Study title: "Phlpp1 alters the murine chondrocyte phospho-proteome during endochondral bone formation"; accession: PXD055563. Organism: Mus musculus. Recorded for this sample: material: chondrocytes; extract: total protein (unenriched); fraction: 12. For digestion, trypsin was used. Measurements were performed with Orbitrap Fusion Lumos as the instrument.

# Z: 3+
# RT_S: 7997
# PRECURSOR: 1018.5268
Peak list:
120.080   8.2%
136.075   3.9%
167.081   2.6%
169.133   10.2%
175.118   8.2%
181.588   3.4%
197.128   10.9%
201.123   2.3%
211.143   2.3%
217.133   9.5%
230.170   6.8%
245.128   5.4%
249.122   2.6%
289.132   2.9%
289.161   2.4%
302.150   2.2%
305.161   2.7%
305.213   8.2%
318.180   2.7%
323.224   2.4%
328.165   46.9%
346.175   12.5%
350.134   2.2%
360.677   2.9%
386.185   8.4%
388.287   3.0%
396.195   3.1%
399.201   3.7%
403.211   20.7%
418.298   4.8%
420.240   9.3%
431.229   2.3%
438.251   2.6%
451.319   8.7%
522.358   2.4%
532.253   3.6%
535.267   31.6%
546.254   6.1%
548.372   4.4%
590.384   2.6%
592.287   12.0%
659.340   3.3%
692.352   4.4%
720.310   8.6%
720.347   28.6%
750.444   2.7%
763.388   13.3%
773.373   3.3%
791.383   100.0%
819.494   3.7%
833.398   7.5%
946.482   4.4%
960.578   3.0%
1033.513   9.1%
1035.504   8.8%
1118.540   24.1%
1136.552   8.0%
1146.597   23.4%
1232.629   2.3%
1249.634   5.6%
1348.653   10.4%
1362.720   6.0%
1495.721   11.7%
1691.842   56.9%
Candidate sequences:
1) (tmtpro)-DN(deam)GQAPFTIIPVFSDLSILGMEPMR (99%)
Modified residues: a TMTpro tag on the N-terminus and deamidation on N2 | Chemical formula: C131[13C]7H218N30[15N]2O41S2 | Calculated mass: 3052.5574 Da | Matched intensity: 88% | Backbone bonds with an ion: 19 of 24 | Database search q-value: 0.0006 | Protein: NPC intracellular cholesterol transporter 1 (Npc1, O35604) | Protein positions: 197-221 | Species: Mus musculus | Neutral mass: 3052.559 Da | Residues the ladder does not order: P6-F7, P11-V12, S14-D15, G20-M21, P23-M24
Marked peaks:
- y1 +R, 175.12
- y3 +PM, 403.21
- y4 +E, 532.25
- y6 +GM, 720.31
- y7 +L, 833.40
- y8 +I, 946.48
- y9 +S, 1033.51
- y10 +L, 1146.60
- y12 +SD, 1348.65
- y13 +F, 1495.72
- y15 +PV, 1691.84
- b1 +(tmtpro)-D, 420.24
- b2 +N(deam), 535.27
- b3 +G, 592.29
- b4 +Q, 720.35
- b5 +A, 791.38
- b7 +PF, 1035.50
- b8 +T, 1136.55
- b9 +I, 1249.63
- b10 +I, 1362.72
- y2-NH3, 289.13
- y3-NH3, 386.19
- b5-H2O, 773.37
- b8-H2O, 1118.54
- a4, 692.35
- a5, 763.39
- int(PV-CO), 169.13
- int(PV), 197.13
- int(LS), 201.12
- int(IP), 211.14
- int(PF-CO), 217.13
- int(PF), 245.13
- int(FT), 249.12
- int(LGM), 302.15
- int(PFT-H2O), 328.17
- int(PFT), 346.18
- int(FSD), 350.13
- int(PVFS), 431.23
- int(PVFSD), 546.25
- int(PVFSDL), 659.34
- imm(F), 120.08
- tag ion, 305.21